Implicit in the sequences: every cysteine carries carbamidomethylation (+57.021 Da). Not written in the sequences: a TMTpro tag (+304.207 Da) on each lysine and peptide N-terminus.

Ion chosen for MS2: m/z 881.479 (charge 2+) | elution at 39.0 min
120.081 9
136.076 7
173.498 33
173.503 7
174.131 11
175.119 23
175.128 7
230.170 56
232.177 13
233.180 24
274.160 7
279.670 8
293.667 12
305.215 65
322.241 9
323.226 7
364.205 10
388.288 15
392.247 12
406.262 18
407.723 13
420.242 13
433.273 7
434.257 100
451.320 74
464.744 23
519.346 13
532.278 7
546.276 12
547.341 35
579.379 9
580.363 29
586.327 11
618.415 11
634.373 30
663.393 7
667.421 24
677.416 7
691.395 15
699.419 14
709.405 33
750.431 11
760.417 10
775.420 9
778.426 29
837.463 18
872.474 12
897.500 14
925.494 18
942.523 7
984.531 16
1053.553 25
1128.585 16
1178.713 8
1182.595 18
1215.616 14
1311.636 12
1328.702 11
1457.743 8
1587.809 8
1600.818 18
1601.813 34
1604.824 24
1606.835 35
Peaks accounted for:
* 120.081 = imm. F
* 305.215 = whole tag
* 406.262 = a1
* 434.257 = b1
* 451.320 = y1
* 519.346 = a2
* 547.341 = b2
* 580.363 = y2
* 634.373 = b3
* 691.395 = b4
* 709.405 = y3
* 750.431 = a5
* 760.417 = b5-H2O
* 778.426 = b5
* 837.463 = y4
* 872.474 = parent-H2O^2+
* 897.500 = a6
* 925.494 = b6
* 984.531 = y5
* 1053.553 = b7
* 1128.585 = y7
* 1182.595 = b8
* 1215.616 = y8
* 1311.636 = b9
* 1328.702 = y9
Possible identities:
#1 ELSGSFQEEK - firm
Modified residues: only the fixed ones
Chemical formula: C65[13C]14H126N14[15N]4O26
Intensity explained: 53%
Backbone bonds with an ion: 9 of 9
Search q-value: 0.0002
Source protein: Autophagy related 2B (Atg2b, F1MAF8)
Order taken from the database: none

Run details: Derived from Rattus norvegicus. Conditions of this sample: material: whole brain. Digestion enzyme: trypsin. Tandem mass spectra were obtained on Orbitrap Fusion by means of HCD fragmentation.